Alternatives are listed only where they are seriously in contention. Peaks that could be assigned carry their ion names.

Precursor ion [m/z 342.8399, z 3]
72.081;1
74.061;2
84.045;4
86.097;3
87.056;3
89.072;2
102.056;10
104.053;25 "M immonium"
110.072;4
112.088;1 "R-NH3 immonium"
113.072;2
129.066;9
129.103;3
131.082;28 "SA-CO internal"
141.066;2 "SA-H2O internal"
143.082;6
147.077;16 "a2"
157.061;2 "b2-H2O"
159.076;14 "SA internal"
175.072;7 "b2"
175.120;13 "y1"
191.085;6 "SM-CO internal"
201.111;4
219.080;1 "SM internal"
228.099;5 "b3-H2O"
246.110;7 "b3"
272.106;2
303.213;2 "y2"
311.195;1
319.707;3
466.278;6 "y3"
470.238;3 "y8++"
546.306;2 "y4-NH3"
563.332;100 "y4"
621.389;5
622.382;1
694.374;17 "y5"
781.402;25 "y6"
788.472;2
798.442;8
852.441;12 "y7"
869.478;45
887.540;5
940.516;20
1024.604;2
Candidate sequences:
1. SSASMPYKR: 99%
Formula: C43H71N13O14S; Calculated monoisotopic mass: 1025.4964 Da; Mass error: +1.4 ppm; Share of listed intensity explained: 66%; Bonds covered: 8 of 8; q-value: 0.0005; Measured neutral mass: 1025.498 Da

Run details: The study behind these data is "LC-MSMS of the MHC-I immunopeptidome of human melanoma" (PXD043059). Sample species: Homo sapiens. Sample conditions: extract: MHC class I immunoprecipitated peptides. Enzyme: none (no digestion step). Instrument used: orbitrap.